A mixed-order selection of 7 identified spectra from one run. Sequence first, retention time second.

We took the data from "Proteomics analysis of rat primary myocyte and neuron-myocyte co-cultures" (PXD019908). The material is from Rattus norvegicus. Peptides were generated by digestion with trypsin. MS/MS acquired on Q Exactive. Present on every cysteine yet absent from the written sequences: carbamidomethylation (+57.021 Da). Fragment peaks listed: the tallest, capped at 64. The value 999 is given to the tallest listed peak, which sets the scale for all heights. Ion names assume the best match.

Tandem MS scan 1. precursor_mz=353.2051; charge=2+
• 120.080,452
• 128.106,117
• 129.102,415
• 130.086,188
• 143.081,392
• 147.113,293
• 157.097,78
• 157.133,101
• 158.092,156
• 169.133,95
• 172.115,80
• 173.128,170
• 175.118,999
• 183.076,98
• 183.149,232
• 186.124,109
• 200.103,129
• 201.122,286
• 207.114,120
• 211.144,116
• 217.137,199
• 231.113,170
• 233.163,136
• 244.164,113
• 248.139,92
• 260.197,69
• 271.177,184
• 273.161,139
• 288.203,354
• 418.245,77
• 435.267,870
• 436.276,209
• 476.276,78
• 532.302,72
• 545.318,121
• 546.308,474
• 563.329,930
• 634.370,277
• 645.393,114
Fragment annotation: 175.12: y(1), 435.27: y(3), 563.33: y(5), 634.37: y(6), 143.08: b(2), 200.10: b(3), 158.09: y(1)-NH3, 418.25: y(3)-NH3, 546.31: y(5)-NH3, 120.08: immonium F
ID: AAGALFR (95%)
RT (min): 48.1

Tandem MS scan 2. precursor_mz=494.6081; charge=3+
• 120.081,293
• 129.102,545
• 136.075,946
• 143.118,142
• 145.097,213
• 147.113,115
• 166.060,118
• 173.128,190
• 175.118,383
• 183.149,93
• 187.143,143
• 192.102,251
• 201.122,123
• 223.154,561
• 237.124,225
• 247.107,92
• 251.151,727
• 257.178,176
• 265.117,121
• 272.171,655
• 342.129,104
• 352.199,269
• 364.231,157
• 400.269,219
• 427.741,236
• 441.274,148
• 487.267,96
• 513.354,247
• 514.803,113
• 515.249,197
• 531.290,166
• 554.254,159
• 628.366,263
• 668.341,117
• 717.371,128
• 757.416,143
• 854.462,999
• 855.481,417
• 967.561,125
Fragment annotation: 175.12: y(1), 272.17: y(2), 400.27: y(3), 513.35: y(4), 257.18: y(4) 2+, 628.37: y(5), 757.42: y(6), 854.46: y(7), 427.74: y(7) 2+, 967.56: y(8), 265.12: b(2), 247.11: b(2)-H2O, 237.12: a(2), 223.15: internal IH-CO, 251.15: internal IH, 342.13: internal PED, 352.20: internal TIH, 364.23: internal IHI, 136.08: immonium Y
ID: YTIHIPEDLKPR (99%)
RT (min): 69.5

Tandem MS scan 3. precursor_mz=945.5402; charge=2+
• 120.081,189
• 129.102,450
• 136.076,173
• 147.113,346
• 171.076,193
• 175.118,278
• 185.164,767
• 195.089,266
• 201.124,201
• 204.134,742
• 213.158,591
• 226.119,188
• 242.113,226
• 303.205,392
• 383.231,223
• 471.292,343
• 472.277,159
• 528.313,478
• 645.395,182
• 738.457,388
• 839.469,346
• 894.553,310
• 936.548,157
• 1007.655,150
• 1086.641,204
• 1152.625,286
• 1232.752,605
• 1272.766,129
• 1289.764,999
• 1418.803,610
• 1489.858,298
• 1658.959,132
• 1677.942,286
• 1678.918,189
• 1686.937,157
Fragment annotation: 147.11: y(1), 204.13: y(2), 303.21: y(3), 471.29: y(5), 528.31: y(6), 738.46: y(8), 894.55: y(9), 1007.66: y(10), 1232.75: y(12), 1289.76: y(13), 645.40: y(13) 2+, 1418.80: y(14), 1489.86: y(15), 1677.94: y(17), 839.47: y(17) 2+, 213.16: b(2), 472.28: b(5), 1152.63: b(11), 1686.94: b(17), 129.10: y(1)-H2O, 1272.77: y(13)-NH3, 383.23: b(4)-H2O, 185.16: a(2), 1658.96: a(17), 936.55: p-H2O 2+, 201.12: internal LS, 226.12: internal PQ
ID: VLSTAEGPQLRPLGPAVGK (99%)
RT (min): 70.5

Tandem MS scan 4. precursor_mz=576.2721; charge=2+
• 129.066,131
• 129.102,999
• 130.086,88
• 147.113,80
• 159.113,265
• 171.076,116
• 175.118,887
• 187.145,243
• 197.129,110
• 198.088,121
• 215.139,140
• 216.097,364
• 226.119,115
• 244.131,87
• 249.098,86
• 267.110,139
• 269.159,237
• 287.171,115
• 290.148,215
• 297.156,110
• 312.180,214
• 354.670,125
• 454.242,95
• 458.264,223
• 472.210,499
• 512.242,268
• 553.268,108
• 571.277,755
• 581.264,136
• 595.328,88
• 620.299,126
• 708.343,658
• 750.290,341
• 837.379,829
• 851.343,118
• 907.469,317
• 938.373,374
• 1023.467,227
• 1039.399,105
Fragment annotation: 175.12: y(1), 312.18: y(2), 472.21: y(3), 571.28: y(4), 708.34: y(5), 354.67: y(5) 2+, 837.38: y(6), 1023.47: y(8), 512.24: y(8) 2+, 129.07: b(2), 216.10: b(3), 581.26: b(6), 553.27: y(4)-H2O, 198.09: b(3)-H2O, 297.16: b(4)-H2O, 249.10: internal EH-H2O, 267.11: internal EH
ID: GASVEHVCHR (99%)
RT (min): 24.1

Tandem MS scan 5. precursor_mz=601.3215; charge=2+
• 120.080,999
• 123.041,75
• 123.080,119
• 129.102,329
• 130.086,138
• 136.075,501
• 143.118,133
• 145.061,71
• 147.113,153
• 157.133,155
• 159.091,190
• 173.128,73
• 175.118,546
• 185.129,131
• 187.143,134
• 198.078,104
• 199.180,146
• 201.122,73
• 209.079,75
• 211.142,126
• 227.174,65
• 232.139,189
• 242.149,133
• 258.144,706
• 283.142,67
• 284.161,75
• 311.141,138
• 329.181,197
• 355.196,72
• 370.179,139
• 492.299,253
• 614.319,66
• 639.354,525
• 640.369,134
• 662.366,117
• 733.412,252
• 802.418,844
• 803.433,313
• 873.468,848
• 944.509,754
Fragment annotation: 175.12: y(1), 232.14: y(2), 492.30: y(4), 639.35: y(5), 802.42: y(6), 873.47: y(7), 944.51: y(8), 145.06: b(2), 258.14: b(3), 329.18: b(4), 157.13: internal LA-CO, 185.13: internal LA, 242.15: internal GLA, 120.08: immonium F, 136.08: immonium Y
ID: SGLAAYFFLGR (99%)
RT (min): 106.0

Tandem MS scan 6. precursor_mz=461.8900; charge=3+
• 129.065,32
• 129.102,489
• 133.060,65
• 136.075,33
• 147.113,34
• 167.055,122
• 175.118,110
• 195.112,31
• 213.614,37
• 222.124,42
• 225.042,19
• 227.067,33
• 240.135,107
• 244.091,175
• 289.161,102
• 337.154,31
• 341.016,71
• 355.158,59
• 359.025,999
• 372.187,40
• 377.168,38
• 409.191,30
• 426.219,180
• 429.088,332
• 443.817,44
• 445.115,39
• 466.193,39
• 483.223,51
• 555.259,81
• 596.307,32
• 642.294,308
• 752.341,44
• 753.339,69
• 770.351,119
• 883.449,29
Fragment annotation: 175.12: y(1), 289.16: y(2), 426.22: y(3), 213.61: y(3) 2+, 555.26: y(4), 642.29: y(5), 770.35: y(6), 883.45: y(7), 409.19: y(3)-NH3, 752.34: y(6)-H2O, 377.17: y(6)-NH3 2+, 240.14: b(2)-H2O, 355.16: b(3)-H2O, 483.22: b(4)-H2O, 596.31: b(5)-H2O, 372.19: internal KDQ
ID: EKDQLQSEHNR (99%)
RT (min): 21.1

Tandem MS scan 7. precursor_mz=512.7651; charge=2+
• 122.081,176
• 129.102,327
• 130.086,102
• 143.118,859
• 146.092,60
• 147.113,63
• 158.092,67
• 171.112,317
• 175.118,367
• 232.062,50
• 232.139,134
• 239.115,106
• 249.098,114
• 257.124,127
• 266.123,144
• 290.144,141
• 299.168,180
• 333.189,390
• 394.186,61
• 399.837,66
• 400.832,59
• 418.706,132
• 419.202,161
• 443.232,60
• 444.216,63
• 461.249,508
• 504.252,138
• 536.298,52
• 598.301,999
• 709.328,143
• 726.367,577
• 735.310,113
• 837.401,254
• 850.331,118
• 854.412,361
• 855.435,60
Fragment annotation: 175.12: y(1), 232.14: y(2), 333.19: y(3), 461.25: y(4), 598.30: y(5), 726.37: y(6), 854.41: y(7), 171.11: b(2), 299.17: b(3), 158.09: y(1)-NH3, 443.23: y(4)-H2O, 444.22: y(4)-NH3, 709.33: y(6)-NH3, 837.40: y(7)-NH3, 418.71: y(7)-H2O 2+, 419.20: y(7)-NH3 2+, 143.12: a(2), 504.25: p-NH3 2+, 257.12: internal QQ, 266.12: internal QH
ID: GLQQHQTGR (99%)
RT (min): 20.6